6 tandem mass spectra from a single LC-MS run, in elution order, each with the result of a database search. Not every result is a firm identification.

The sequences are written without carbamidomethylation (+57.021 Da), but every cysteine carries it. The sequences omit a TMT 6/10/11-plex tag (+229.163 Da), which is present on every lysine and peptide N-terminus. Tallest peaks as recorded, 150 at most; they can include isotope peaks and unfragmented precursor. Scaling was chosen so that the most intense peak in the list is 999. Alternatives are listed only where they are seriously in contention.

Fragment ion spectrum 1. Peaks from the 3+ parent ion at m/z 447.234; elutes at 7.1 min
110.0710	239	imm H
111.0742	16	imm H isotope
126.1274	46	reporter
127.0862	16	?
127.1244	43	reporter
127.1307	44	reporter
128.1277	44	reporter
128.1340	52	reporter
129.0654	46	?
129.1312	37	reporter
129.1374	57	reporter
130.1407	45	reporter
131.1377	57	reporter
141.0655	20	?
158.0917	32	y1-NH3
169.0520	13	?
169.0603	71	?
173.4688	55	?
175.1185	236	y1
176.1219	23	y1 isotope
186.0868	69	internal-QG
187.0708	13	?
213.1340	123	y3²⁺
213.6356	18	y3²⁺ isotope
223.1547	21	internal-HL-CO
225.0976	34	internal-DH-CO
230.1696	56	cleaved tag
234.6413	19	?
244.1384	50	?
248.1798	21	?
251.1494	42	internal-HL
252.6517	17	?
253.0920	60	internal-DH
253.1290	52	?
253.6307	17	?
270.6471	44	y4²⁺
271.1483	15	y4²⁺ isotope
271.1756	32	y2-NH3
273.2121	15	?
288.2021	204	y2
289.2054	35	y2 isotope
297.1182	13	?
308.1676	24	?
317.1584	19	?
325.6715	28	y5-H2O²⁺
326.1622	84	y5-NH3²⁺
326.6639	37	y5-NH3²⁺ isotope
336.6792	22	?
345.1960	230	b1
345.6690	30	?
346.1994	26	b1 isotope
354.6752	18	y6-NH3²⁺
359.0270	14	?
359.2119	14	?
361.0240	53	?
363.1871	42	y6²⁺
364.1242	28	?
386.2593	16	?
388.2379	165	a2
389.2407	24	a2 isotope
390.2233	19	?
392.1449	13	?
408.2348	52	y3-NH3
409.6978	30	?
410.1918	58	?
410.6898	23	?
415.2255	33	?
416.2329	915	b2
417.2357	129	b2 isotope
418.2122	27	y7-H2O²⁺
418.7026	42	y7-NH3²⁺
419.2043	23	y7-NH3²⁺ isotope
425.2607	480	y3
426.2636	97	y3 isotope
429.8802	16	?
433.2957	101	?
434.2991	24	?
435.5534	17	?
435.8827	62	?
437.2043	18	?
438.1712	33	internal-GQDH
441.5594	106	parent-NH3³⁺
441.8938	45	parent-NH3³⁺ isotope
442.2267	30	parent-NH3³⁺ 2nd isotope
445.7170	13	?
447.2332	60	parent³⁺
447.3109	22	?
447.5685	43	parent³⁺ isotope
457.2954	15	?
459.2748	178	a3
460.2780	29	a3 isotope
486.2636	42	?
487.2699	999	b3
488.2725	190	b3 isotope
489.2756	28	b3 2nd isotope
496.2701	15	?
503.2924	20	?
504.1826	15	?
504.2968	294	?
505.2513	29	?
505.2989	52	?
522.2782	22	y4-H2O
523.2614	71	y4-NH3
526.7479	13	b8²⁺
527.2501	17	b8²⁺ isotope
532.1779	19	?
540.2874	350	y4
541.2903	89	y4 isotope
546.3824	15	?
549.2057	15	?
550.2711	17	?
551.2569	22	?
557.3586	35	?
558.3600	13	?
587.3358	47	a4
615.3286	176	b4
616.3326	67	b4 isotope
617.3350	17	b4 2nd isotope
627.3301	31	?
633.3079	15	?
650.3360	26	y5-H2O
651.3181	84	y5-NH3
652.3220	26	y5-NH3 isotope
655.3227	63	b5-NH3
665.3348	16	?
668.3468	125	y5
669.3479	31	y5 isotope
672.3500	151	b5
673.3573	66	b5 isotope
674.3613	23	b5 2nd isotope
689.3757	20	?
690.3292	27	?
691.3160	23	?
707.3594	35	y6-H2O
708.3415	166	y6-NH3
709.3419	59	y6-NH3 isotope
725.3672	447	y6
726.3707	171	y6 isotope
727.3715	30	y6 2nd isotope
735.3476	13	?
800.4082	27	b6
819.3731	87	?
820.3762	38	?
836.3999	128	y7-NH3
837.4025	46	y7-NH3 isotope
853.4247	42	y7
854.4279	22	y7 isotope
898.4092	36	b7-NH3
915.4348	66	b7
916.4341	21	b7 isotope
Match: DAAQGQDHLR, probability 0.99
Modifications: only the fixed ones
Backbone bonds with an ion: 9 of 9
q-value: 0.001
Peptide ends: one end was not made by the enzyme

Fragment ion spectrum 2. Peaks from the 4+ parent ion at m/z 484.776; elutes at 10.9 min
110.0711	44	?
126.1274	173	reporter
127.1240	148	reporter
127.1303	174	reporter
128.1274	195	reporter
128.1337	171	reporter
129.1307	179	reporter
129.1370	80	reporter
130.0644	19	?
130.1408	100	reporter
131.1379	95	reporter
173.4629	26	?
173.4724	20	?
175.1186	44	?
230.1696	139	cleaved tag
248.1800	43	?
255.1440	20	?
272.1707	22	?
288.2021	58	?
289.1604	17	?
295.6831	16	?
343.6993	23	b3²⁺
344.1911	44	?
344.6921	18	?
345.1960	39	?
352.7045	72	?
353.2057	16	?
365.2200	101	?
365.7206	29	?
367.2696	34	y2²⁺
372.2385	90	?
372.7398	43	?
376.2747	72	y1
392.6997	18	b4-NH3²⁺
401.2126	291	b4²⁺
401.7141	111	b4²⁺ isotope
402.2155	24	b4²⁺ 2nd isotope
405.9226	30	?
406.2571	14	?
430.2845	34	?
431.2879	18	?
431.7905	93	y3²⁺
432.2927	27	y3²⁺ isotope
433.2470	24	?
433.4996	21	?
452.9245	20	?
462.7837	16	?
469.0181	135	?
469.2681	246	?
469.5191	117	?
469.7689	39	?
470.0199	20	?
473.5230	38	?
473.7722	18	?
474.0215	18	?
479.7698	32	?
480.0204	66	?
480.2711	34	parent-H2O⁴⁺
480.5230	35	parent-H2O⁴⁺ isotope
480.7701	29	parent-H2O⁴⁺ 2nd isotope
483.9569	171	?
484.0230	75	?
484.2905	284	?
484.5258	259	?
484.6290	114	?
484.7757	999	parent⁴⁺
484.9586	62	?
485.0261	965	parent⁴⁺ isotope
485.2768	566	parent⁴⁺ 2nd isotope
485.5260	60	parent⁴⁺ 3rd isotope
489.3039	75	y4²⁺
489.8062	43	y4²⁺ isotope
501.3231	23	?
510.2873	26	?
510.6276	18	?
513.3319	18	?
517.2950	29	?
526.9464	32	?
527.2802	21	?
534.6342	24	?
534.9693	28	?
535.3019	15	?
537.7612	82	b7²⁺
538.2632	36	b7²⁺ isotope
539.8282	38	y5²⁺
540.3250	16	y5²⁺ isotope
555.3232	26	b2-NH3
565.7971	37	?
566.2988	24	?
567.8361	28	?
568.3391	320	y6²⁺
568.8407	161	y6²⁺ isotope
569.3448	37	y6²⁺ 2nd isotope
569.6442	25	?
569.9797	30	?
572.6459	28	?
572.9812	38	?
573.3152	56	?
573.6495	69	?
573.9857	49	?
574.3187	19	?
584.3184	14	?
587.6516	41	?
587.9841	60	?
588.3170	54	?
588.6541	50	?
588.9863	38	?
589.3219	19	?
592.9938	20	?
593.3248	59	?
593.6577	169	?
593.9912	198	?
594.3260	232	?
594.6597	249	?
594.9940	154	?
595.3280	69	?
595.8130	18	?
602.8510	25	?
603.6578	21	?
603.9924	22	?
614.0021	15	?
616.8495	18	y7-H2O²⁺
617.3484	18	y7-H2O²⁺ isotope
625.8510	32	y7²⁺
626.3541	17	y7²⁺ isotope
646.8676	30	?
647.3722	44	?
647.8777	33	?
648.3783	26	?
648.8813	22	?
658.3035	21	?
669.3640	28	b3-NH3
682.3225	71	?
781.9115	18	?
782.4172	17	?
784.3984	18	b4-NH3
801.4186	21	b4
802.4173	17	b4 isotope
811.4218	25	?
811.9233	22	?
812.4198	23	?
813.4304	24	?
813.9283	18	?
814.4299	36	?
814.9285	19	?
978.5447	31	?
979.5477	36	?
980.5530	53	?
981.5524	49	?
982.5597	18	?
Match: RWNN[+0.9840]GTDEKK, probability 0.99
Modifications: deamidation on N4
Backbone bonds with an ion: 7 of 9

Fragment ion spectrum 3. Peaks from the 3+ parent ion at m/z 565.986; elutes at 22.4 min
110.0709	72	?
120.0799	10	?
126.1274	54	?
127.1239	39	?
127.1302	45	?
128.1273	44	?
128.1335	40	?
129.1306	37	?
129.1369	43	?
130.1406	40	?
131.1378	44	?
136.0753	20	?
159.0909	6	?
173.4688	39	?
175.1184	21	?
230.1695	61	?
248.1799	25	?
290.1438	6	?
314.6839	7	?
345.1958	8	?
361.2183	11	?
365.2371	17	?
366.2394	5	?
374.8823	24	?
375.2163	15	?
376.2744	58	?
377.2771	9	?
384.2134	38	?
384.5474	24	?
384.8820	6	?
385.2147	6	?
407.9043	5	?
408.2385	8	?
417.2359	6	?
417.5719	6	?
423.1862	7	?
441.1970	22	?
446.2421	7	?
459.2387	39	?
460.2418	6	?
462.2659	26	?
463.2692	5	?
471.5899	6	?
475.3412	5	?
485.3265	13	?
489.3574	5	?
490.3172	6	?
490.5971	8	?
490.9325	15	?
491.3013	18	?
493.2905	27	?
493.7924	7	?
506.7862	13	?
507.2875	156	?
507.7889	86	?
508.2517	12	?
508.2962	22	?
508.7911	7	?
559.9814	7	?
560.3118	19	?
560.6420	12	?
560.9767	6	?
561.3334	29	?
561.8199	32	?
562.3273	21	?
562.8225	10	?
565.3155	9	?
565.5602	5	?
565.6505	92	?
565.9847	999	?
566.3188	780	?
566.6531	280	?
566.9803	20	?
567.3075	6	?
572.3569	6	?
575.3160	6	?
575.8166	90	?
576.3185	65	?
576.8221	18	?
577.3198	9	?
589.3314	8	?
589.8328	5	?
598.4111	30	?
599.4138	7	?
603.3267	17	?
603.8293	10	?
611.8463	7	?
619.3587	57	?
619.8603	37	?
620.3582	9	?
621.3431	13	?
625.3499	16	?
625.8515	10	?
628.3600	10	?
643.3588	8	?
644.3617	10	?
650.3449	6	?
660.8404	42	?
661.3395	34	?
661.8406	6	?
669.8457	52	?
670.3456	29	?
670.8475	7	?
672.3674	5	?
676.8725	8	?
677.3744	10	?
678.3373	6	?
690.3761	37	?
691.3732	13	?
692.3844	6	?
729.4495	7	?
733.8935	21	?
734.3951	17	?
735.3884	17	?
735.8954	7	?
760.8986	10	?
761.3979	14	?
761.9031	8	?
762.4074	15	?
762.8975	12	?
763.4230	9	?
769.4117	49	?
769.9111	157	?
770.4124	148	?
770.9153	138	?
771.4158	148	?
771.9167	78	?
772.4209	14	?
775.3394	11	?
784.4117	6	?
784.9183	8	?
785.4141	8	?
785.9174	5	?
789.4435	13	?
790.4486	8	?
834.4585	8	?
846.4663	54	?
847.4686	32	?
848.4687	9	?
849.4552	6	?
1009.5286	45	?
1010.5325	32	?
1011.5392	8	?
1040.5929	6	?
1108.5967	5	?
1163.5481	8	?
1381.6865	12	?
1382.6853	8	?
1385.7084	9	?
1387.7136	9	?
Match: not identified

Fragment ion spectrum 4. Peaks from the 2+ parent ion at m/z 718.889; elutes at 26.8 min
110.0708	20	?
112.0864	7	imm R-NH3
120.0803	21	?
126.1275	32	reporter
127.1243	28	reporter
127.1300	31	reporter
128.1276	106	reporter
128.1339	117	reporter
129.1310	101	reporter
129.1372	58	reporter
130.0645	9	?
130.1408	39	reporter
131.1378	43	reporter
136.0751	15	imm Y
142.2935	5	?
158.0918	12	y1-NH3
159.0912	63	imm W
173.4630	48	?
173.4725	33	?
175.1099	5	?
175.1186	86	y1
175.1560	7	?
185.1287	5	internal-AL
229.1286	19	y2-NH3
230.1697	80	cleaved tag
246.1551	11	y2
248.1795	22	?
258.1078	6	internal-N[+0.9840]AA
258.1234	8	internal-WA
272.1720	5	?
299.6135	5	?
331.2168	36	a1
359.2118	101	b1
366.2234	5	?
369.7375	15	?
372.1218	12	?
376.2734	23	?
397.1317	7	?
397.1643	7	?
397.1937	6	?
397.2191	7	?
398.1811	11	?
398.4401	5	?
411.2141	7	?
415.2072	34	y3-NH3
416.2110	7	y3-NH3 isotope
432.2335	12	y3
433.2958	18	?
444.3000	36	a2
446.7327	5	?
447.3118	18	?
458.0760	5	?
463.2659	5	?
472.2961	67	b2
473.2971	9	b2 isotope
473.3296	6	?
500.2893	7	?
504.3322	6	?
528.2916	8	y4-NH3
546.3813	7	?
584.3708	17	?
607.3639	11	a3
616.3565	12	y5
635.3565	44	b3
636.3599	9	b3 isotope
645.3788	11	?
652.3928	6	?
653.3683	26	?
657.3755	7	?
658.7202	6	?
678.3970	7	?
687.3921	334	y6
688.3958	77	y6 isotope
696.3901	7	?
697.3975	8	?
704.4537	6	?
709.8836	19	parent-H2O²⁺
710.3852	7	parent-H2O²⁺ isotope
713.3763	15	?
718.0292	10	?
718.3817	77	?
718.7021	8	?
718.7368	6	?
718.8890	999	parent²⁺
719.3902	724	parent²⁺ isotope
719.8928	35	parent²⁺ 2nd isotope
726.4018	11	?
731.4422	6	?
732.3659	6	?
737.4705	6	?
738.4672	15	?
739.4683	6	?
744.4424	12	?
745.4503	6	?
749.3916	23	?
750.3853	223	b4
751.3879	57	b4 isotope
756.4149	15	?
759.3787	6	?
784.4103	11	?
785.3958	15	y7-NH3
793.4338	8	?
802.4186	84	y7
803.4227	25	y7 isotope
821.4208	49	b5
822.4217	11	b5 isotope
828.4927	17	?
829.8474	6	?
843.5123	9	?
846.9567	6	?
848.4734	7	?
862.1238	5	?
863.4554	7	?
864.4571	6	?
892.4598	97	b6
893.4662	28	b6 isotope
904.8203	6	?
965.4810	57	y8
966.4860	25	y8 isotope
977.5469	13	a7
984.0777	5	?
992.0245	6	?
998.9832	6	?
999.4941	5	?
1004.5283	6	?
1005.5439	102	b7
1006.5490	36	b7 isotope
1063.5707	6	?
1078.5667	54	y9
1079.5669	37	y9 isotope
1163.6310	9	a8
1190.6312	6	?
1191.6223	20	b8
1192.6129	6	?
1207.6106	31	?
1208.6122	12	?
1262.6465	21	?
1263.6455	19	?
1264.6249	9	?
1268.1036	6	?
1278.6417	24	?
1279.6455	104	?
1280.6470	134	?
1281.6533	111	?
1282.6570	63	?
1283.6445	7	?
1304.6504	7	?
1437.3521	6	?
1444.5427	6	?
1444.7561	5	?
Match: EIYN[+0.9840]AALWAR, probability 0.99
Modifications: deamidation on N4
Backbone bonds with an ion: 9 of 9
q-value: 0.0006

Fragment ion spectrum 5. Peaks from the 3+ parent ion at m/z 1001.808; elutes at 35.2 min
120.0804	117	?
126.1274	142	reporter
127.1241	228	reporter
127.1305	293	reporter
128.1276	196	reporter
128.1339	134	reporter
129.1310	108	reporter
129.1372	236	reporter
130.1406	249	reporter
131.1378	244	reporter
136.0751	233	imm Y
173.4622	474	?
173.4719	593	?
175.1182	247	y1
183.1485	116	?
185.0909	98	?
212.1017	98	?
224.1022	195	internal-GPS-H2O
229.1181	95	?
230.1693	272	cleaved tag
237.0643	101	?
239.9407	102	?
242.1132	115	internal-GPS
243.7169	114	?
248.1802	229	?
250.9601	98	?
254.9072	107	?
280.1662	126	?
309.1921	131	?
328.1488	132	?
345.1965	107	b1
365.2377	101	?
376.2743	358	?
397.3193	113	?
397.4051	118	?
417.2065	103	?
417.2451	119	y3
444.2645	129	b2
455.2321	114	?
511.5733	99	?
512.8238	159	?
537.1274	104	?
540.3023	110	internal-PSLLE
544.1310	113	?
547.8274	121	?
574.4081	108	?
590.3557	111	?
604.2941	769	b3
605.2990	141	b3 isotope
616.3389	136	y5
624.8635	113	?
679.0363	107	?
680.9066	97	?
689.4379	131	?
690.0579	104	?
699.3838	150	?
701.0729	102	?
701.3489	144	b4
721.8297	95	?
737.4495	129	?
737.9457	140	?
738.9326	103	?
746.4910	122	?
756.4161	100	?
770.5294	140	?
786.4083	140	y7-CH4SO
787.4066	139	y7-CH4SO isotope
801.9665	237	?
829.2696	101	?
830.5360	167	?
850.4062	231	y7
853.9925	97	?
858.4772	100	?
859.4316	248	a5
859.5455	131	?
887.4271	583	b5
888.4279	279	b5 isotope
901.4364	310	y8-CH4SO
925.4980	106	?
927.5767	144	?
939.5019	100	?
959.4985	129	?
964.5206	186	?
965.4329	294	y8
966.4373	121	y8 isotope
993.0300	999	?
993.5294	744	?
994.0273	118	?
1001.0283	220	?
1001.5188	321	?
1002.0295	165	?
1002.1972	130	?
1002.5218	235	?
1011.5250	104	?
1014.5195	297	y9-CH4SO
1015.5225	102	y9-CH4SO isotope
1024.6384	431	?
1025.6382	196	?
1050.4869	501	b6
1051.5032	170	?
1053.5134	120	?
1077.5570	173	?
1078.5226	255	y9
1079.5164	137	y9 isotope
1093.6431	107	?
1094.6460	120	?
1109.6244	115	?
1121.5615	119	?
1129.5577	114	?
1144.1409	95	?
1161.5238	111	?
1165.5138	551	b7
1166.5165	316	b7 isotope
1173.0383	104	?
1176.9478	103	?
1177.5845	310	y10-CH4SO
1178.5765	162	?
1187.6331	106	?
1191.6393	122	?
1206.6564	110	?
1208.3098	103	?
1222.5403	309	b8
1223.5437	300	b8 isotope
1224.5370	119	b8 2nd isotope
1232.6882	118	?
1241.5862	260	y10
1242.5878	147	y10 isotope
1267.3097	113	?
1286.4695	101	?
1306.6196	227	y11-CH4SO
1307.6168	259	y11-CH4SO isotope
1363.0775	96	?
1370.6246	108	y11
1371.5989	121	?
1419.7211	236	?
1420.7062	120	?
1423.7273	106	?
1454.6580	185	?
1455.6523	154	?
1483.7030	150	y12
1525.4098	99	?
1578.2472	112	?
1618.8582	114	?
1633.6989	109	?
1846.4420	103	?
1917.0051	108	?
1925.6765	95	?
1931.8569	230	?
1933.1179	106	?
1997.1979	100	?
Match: DVCPWYDGPSLLEYLDSM[+15.9949]QALER picked at isotope +1, probability 0.99
Modifications: oxidation on M18
Backbone bonds with an ion: 17 of 22
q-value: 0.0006

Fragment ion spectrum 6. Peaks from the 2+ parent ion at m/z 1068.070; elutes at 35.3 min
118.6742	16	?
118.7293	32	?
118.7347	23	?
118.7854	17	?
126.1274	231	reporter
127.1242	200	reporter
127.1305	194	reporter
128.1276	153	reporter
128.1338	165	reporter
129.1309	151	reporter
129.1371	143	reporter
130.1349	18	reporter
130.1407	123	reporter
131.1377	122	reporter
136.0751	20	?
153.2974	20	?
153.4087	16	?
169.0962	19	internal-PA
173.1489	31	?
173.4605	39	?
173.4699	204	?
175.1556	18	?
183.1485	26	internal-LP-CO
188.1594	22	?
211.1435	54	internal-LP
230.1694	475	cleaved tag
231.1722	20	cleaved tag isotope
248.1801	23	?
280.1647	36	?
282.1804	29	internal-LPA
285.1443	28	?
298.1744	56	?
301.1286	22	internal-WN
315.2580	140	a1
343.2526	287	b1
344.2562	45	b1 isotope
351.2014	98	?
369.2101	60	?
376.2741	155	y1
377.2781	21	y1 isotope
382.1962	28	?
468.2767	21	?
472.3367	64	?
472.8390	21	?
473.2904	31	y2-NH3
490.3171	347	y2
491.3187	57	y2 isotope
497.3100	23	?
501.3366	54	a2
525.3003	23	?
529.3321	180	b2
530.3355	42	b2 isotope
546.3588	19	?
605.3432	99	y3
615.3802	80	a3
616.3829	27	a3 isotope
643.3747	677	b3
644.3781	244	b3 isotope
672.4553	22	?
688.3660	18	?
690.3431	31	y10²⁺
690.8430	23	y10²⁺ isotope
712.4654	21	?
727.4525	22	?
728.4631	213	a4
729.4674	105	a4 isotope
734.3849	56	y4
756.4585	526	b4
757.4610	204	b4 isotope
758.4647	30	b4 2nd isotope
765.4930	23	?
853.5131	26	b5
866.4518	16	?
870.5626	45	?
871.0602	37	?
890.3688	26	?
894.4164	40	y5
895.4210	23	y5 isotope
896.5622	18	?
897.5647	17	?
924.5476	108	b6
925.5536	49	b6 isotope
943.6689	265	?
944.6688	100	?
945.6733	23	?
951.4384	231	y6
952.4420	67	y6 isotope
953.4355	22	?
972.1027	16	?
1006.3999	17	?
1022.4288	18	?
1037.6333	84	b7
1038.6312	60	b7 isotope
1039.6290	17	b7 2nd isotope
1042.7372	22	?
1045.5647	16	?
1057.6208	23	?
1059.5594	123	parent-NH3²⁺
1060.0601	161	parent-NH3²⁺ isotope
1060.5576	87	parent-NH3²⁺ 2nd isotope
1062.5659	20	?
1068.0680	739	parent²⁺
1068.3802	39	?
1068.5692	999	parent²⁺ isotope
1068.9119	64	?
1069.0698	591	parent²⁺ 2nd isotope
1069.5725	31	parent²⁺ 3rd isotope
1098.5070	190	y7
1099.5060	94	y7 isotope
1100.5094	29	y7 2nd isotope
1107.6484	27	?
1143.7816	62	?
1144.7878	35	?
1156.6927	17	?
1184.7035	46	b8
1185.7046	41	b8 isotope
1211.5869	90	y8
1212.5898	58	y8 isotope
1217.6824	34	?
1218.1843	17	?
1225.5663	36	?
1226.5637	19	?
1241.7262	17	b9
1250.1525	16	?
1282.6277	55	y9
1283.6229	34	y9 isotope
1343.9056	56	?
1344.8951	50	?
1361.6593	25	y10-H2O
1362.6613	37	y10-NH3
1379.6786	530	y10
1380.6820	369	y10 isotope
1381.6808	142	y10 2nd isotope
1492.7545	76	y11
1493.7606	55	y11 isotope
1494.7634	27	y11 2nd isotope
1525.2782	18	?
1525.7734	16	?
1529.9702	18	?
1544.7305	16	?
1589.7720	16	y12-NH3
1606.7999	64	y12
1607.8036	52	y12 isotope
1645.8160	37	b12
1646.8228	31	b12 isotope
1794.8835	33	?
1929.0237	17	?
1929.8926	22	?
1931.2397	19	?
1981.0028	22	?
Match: LWNLPALFGCEN[+0.9840]NK, probability 0.99
Modifications: deamidation on N12
Backbone bonds with an ion: 13 of 13
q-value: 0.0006

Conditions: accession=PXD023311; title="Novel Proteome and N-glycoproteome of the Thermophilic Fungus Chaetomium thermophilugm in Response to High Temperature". Material from Thermochaetoides thermophila was analysed. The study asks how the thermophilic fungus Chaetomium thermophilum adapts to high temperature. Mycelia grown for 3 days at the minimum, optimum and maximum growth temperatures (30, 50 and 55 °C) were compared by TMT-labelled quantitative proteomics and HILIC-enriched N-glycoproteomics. Sample conditions: strain: CGMCC 3.17990; material: mycelium; medium: CCM medium; time: 3 days growth; temperature: 30, 50 and 55 °C mixed in one TMT set; fraction: 1. Protein cleavage by trypsin. Acquisition: HCD on Q Exactive Plus.